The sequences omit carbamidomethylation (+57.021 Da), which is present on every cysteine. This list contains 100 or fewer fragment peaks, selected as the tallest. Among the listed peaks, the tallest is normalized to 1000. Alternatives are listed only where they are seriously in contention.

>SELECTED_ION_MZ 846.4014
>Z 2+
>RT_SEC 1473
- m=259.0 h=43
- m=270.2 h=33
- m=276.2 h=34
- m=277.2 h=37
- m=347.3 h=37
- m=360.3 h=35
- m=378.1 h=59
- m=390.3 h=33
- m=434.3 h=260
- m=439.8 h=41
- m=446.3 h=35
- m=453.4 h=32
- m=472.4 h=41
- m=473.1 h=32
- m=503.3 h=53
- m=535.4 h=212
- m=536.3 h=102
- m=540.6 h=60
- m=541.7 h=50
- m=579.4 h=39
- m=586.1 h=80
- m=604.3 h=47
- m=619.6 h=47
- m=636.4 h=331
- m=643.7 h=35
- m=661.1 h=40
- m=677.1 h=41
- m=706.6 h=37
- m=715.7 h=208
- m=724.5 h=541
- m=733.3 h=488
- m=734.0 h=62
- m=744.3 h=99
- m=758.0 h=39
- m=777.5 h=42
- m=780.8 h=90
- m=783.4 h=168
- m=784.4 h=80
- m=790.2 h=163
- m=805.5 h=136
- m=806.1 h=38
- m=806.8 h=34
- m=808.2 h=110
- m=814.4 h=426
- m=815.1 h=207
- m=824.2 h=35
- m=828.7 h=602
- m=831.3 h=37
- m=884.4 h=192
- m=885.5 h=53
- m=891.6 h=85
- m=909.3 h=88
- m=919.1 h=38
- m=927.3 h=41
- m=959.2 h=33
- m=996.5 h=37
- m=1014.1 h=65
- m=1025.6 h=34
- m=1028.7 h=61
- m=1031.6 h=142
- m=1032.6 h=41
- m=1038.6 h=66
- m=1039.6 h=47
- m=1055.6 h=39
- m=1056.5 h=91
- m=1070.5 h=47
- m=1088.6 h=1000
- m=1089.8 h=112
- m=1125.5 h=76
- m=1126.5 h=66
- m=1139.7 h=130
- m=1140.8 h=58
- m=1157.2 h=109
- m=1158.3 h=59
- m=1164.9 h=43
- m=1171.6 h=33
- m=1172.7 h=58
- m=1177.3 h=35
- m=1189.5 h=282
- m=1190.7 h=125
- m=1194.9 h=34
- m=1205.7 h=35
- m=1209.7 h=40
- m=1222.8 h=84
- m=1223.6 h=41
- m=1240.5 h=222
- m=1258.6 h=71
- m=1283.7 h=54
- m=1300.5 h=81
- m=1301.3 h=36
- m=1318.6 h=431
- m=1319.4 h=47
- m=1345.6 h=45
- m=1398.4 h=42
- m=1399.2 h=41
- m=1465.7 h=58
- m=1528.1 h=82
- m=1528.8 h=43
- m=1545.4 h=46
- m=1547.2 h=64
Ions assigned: y2-NH3 (259.0), y2 (276.2), y3 (347.3), y4 (434.3), b4 (503.3), y5 (535.4), y5 13C (536.3), b5 (604.3), y6 (636.4), y13-H2O++ (724.5), y13++ (733.3), y7 (783.4), y7 13C (784.4), y8 (884.4), y8 13C (885.5), b8 (909.3), y9 (1031.6), y9 13C (1032.6), b9 (1056.5), y10-H2O (1070.5), y10 (1088.6), y10 13C (1089.8), b10-H2O (1139.7), b10-H2O 13C (1140.8), y11-H2O (1171.6), y11 (1189.5), y11 13C (1190.7), b11-H2O (1240.5), b11 (1258.6), y12-H2O (1300.5), y12 (1318.6), y12 13C (1319.4), b12 (1345.6), y13 (1465.7)
Peptide call: ILM(+15.99)ETGM(+15.99)TFTTSAEK [99%]
Monoisotopic mass: 1690.7794 Da | Source protein: Actin A (Tb09.211.0620, Q38E94) | Residues whose order the peaks leave open: E14-K15

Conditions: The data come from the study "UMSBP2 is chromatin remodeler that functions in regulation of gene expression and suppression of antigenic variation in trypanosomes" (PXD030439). This sample is of Trypanosoma brucei origin. Conditions of this sample: material: cell lysate; treatment: affinity pull-down with TbUMSBP2 bait; extract: high-salt eluate, SDS-PAGE gel band, tryptic digest. Cleavage enzyme: trypsin. Tandem mass spectra were obtained on LTQ Orbitrap by means of CID fragmentation. Fragments were measured at unit resolution, so match them within 0.5 m/z.